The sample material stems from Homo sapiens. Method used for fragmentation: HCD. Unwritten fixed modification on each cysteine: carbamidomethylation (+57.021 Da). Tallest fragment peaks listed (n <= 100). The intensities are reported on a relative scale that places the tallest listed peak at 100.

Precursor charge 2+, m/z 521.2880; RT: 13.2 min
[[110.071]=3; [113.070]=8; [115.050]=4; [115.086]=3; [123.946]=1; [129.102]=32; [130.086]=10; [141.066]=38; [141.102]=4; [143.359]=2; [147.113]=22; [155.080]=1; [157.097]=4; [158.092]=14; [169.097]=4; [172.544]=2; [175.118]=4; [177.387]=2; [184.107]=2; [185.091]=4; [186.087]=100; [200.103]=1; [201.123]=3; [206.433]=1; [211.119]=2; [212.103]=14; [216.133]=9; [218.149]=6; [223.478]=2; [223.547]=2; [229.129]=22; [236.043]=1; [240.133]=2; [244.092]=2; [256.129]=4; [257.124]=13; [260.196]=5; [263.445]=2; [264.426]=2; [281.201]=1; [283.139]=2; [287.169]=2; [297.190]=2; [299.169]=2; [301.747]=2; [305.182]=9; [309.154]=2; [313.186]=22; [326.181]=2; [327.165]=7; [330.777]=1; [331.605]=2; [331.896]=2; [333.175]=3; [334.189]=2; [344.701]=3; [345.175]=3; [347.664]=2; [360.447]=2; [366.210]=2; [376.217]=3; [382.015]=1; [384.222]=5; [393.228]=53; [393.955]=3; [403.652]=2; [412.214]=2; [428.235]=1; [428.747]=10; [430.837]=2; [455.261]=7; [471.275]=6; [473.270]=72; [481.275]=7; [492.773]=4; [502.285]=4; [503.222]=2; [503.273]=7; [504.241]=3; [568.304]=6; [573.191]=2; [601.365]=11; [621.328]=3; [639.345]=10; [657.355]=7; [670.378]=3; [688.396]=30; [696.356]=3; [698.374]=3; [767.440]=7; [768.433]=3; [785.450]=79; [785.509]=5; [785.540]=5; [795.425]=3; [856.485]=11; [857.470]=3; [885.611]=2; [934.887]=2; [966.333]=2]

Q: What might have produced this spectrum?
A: GGAAPSKPASAK (secure)

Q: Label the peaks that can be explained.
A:
115.05 b2
129.10 y1-H2O
130.09 y1-NH3
141.10 int AP-CO
147.11 y1
157.10 int PS-CO
158.09 a3
169.10 int AP
185.09 int PS
186.09 b3
200.10 int GAA
201.12 y2-NH3
216.13 int SK
218.15 y2
229.13 a4
240.13 int AAP
256.13 int APS
257.12 b4
287.17 y3-H2O
297.19 int KPA
305.18 y3
313.19 int PSK
327.17 int AAPS
344.70 y7 2+
376.22 y4
384.22 y8-H2O 2+
393.23 y8 2+
428.75 y9 2+
455.26 y5-H2O
473.27 y5
481.28 int PSKPA
492.77 y11 2+
568.30 int PSKPAS
601.37 y6
688.40 y7
767.44 y8-H2O
785.45 y8
856.49 y9

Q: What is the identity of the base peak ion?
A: What appears at m/z 186.087 is b3, namely the first 3 residues (GGA), charge 1+.